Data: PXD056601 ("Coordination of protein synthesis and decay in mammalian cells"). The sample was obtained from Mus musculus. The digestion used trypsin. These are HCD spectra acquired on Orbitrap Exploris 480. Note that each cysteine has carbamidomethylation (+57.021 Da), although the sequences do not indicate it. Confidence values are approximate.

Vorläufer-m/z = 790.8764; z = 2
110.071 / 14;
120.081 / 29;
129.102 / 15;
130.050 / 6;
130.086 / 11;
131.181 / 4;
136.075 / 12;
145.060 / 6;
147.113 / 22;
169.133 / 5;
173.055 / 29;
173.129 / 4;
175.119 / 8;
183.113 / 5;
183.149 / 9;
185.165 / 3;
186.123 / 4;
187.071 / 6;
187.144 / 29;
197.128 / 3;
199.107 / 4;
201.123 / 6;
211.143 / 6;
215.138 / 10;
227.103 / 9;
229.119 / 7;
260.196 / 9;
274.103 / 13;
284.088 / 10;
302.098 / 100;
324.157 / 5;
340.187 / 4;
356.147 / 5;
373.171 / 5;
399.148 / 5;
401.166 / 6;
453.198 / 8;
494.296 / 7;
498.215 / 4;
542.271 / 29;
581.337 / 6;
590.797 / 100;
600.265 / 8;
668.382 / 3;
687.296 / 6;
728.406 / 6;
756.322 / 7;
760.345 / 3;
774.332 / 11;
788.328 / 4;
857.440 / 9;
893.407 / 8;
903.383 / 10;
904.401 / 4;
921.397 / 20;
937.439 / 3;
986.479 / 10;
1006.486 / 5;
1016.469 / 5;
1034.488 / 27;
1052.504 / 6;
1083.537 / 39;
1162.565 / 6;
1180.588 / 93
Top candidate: DGEVPPEEFSSFIK, 99%
PTMs: none | Elemental formula: C72H105N15O25 | Error: -1.5 ppm | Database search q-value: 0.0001 | Observed mass: 1579.738 Da | Residues the ladder does not order: D1-G2, E8-S10, S11-F12
Peak identities: 147.113 = y1; 260.196 = y2; 494.296 = y4; 857.440 = y7; 986.479 = y8; 1083.537 = y9; 542.271 = y9²⁺; 1180.588 = y10; 590.797 = y10²⁺; 173.055 = b2; 302.098 = b3; 401.166 = b4; 498.215 = b5; 129.102 = y1-H2O; 130.086 = y1-NH3; 284.088 = b3-H2O; 145.060 = a2; 274.103 = a3; 373.171 = a4; 169.133 = internal-VP-CO; 187.071 = internal-GE; 197.128 = internal-VP; 199.107 = internal-PE-CO; 201.123 = internal-EV-CO; 227.103 = internal-PE; 229.119 = internal-EV; 324.157 = internal-PPE; 356.147 = internal-PEE; 453.198 = internal-PPEE; 600.265 = internal-PPEEF; 687.296 = internal-PPEEFS; 120.081 = immonium F